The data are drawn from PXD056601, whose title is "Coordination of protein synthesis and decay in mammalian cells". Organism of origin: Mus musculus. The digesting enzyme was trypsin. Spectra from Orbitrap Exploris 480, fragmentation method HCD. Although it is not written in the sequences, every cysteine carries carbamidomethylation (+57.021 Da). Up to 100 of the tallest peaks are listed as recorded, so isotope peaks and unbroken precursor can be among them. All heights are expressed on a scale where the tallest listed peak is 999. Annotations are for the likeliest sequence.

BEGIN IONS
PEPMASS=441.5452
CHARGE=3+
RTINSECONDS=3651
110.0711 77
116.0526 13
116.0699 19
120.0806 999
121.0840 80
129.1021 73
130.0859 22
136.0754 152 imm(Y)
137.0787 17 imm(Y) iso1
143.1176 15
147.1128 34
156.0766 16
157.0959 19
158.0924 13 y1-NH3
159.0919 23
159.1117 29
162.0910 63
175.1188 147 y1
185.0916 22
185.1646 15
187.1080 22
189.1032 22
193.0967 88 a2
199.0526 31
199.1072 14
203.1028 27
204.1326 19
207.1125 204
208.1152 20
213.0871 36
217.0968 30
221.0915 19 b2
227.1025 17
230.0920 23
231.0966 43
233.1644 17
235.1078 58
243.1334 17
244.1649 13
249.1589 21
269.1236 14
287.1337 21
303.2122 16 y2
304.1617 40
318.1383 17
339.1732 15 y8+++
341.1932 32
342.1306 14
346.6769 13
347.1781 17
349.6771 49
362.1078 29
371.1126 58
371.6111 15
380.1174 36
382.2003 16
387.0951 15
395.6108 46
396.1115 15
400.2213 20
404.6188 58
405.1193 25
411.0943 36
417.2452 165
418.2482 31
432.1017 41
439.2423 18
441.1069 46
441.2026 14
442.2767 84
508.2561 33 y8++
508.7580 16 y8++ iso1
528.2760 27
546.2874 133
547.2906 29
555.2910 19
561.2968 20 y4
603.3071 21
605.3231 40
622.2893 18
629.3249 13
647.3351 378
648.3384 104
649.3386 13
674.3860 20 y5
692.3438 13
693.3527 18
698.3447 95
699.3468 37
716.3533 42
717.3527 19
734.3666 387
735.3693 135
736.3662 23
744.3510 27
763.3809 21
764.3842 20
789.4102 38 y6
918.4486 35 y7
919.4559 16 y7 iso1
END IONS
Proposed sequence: GYSPEDLEEKR
Match confidence: 90%
Also possible: none found
Modified residues: none
Mass error: -0.9 ppm
Intensity explained: 12%
Bond coverage: 8 of 10
Protein match: Gem-associated protein 6 (Gemin6, Q9CX53)
Location: 92-102
Order taken from the database: G1-Y2
Apparently also in the isolation window: FSTELER/2 at m/z 441.22, with b2 235.1078, y2 304.1617, y3 417.2452, y4 546.2874, y5 647.3351, y6 734.3666